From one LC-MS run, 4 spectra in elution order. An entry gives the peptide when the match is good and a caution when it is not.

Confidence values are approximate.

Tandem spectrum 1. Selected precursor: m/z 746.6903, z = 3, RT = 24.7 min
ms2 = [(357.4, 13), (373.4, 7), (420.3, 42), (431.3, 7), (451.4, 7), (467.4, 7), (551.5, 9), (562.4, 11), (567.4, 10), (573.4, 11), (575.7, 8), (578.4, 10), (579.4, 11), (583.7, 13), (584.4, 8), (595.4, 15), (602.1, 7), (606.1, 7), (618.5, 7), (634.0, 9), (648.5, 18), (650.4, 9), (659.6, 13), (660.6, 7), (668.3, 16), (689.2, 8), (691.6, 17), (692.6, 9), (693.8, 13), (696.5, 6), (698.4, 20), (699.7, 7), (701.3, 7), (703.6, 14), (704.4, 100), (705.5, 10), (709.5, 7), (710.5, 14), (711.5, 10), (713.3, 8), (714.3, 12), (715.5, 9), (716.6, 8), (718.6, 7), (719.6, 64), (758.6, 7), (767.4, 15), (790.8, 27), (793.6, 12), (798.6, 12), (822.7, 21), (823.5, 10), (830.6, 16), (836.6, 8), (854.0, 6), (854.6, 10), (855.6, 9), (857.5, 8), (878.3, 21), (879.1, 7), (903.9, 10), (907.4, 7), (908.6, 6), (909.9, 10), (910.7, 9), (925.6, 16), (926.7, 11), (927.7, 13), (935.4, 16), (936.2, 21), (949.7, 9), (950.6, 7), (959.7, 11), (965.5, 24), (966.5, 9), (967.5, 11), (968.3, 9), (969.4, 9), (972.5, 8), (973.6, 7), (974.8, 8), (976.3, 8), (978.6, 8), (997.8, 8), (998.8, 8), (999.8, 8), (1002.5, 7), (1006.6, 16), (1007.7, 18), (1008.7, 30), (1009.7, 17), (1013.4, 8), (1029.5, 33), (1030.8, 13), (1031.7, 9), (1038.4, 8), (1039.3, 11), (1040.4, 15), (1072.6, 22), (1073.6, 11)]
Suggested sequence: [iTRAQ8plex]-DFTVSAM[Oxidation]HGDM[Dioxidation]DQK[iTRAQ8plex] (85%)
Mods: an iTRAQ 8-plex tag on the N-terminus, oxidation on M7, dioxidation on M11 and an iTRAQ 8-plex tag on K14
Protein: RNA helicase (Eif4a1, F7F7A6)
Position in protein: 301-314
Assignments:
b1 420.3
y6 1029.5
b7 1072.6
b10++ 691.6
b3 668.3
b12++ 830.6
b4 767.4
y2-NH3 562.4
b7 isotope 1073.6
y2 579.4
b2 567.4
b5 854.6
b9++ 634.0
y5 972.5
y12++ 836.6
y4 857.5
b6-H2O 907.4
y1 451.4

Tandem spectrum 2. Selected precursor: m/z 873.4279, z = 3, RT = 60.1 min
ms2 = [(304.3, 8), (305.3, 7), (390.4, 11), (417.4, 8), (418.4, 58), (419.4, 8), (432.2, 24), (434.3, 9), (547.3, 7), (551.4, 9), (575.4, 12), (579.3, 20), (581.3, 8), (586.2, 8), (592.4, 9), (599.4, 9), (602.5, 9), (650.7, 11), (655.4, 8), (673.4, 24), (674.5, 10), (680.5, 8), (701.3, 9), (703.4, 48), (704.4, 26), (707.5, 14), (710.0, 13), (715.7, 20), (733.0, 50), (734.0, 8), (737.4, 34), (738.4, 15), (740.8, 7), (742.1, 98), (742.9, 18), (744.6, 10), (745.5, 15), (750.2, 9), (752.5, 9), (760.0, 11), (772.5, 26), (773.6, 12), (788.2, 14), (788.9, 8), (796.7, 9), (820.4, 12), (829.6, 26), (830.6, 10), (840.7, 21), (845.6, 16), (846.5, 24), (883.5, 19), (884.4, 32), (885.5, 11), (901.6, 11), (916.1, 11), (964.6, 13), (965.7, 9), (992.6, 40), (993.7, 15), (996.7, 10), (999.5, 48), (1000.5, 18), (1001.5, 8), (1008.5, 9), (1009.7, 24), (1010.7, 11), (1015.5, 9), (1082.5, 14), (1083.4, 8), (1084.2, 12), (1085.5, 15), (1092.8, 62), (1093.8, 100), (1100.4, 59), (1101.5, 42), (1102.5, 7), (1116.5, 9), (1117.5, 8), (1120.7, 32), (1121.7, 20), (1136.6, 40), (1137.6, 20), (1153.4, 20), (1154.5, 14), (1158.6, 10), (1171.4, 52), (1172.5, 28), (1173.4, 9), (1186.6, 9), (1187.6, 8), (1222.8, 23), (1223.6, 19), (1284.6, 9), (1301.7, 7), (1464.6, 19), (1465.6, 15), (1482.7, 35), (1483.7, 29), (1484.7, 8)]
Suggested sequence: [iTRAQ8plex]-IP[Oxidation]SAVGYQPTLATDM[Dioxidation]GTMQER (60%); [iTRAQ8plex]-IPSAVGYQP[Oxidation]TLATDM[Dioxidation]GTMQER (25%)
Too few site-determining ions to place the modification firmly.
Assignments (top candidate):
b18++ 1093.8
y13++ 742.1
y9 1100.4
b1 418.4
y10 1171.4
y8 999.5
y9 isotope 1101.5
b8 1136.6
y13 1482.7
y7 884.4
y13 isotope 1483.7
y10 isotope 1172.5
y3 432.2
b20++ 1222.8
b8 isotope 1137.6
y8 isotope 1000.5
b6 845.6
a1 390.4
y7 isotope 885.5
y16++ 916.1
b12++ 760.0
y11 1284.6
b7 1008.5
b1 isotope 419.4
y2 304.3
y10++ 586.2

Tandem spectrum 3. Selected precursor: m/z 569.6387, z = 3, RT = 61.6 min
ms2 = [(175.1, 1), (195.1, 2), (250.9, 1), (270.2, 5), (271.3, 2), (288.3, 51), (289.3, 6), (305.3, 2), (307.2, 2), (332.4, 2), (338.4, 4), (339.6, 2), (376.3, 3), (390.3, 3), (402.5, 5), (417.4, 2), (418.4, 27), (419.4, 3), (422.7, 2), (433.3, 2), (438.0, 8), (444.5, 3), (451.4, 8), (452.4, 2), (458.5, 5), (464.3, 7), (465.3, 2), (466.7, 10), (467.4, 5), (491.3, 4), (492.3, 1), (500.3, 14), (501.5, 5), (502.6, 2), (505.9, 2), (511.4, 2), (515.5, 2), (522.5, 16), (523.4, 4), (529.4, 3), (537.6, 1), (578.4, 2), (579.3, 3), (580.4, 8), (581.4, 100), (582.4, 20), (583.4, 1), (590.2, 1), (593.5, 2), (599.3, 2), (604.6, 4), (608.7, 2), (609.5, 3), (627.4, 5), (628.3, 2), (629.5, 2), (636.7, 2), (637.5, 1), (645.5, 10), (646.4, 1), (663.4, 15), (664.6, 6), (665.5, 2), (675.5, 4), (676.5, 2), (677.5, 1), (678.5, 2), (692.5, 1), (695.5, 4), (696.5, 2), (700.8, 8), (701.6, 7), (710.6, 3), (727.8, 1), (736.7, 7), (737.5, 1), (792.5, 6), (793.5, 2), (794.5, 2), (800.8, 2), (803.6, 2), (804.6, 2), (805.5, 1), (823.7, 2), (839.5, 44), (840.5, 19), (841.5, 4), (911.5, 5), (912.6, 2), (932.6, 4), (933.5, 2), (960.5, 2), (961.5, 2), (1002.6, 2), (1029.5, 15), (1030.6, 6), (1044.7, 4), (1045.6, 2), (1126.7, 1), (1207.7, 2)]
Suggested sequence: [iTRAQ8plex]-LYPPS[Dehydrated]AEYPDLR (80%); [iTRAQ8plex]-LYPPSAE[Dehydrated]YPDLR (10%)
Too few site-determining ions to place the modification firmly.
Protein: Creatine kinase U-type, mitochondrial (Ckmt1, P25809)
Position in protein: 47-58
Assignments (top candidate):
b2 581.4
y2 288.3
b1 418.4
b2 isotope 582.4
y9 1029.5
y5 663.4
y4 500.3
y11++ 645.5
y8++ 466.7
y9 isotope 1030.6
y5 isotope 664.6
y6 792.5
y4 isotope 501.5
y2-H2O 270.2
b8++ 604.6
b7 1044.7
y8 932.6
b1 isotope 419.4
b10++ 710.6
a1 390.3
y6 isotope 793.5
y8 isotope 933.5
b7 isotope 1045.6

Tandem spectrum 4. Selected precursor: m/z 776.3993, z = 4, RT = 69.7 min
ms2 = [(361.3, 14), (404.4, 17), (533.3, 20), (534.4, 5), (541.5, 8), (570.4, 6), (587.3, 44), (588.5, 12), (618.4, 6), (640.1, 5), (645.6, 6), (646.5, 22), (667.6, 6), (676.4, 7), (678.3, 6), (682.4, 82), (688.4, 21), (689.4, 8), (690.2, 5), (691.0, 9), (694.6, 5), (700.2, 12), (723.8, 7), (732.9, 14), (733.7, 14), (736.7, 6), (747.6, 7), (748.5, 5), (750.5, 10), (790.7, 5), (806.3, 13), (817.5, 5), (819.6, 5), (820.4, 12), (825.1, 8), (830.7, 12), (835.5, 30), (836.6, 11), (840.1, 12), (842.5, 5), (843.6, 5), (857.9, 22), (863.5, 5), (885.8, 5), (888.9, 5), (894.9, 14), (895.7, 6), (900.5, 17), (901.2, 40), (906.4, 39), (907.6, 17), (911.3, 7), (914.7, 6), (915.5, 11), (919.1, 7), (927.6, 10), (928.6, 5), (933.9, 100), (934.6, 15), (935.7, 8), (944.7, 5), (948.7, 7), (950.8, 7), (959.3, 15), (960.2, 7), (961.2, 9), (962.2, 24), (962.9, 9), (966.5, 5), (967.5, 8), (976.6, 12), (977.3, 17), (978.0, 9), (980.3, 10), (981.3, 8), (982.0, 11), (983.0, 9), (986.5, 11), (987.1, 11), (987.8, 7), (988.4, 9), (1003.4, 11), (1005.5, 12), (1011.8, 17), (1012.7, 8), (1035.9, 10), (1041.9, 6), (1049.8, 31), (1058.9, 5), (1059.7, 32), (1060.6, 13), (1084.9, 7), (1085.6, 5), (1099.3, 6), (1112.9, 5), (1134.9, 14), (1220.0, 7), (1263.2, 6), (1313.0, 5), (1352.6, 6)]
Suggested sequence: [iTRAQ8plex]-VEIIANDQGNRITPSYVAFTPEGER, carrying a sodium ion in place of a proton (+21.982 Da) at an undetermined site (90%)
Protein: Endoplasmic reticulum chaperone BiP (Hspa5, P06761)
Position in protein: 50-74
Assignments:
y5 587.3
y8 906.4
b16++ 1049.8
y7 835.5
b3 646.5
y6 688.4
b2 533.3
y8 isotope 907.6
b1 404.4
y18++ 1011.8
b15-H2O++ 959.3
y3 361.3
b18++ 1134.9
b5 830.7
y9 1005.5
y5 isotope 588.5
y7 isotope 836.6
b6-NH3 927.6
y6 isotope 689.4
y16++ 919.1
b17++ 1099.3
a3 618.4
b6-NH3 isotope 928.6
b2 isotope 534.4
b6 944.7

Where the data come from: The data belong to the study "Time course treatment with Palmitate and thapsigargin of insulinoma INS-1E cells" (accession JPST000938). The origin of the sample is Rattus rattus. The protease used was trypsin. The spectra come from LTQ Orbitrap Velos, and fragmentation was by CID. The fragment scans are low resolution (about ±0.5 m/z).